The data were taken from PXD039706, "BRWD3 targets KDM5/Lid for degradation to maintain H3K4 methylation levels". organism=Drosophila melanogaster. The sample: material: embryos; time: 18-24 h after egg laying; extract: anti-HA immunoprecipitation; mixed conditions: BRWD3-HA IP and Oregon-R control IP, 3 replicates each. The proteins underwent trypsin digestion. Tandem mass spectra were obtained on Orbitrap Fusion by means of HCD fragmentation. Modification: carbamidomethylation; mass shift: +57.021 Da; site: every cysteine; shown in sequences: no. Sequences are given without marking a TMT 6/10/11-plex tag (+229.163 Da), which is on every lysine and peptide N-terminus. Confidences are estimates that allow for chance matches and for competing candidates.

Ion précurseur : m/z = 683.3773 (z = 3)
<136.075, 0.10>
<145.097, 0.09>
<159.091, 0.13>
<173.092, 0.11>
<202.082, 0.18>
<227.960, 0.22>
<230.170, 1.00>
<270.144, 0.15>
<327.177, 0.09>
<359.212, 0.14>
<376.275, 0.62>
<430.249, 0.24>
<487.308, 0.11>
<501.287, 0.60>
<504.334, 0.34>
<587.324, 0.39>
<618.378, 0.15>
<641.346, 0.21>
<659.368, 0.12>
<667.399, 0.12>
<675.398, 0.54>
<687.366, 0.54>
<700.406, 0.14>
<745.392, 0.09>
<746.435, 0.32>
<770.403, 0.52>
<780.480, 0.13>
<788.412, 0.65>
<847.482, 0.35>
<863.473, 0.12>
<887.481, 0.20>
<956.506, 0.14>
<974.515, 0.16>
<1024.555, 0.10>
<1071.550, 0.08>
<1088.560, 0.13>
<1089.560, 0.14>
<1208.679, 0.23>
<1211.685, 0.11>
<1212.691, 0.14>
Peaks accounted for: 376.275 [y1]; 504.334 [y2]; 618.378 [y3]; 675.398 [y4]; 746.435 [y5]; 847.482 [y6]; 359.212 [b1]; 430.249 [b2]; 501.287 [b3]; 687.366 [b4]; 788.412 [b5]; 887.481 [b6]; 974.515 [b7]; 1088.560 [b8]; 487.308 [y2-17]; 770.403 [b5-18]; 956.506 [b7-18]; 659.368 [a4]; 145.097 [internal TA-28]; 173.092 [internal TA]; 202.082 [internal SN]; 159.091 [imm. W]; 230.170 [cleaved tag]; 1089.560 [b8 isotope]
Match: EAAWTVSNITAGNQK
Estimated confidence: 0.99
Formula: C84[13C]8H148N22[15N]2O28
Theoretical neutral mass: 2047.1104 Da
Error: -0.2 ppm
Intensity explained: 76%
Cleavages seen: 14 of 14
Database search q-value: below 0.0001
Protein match: Importin subunit alpha (Pen, P52295)
Location: 343-357
Observed mass: 2047.110 Da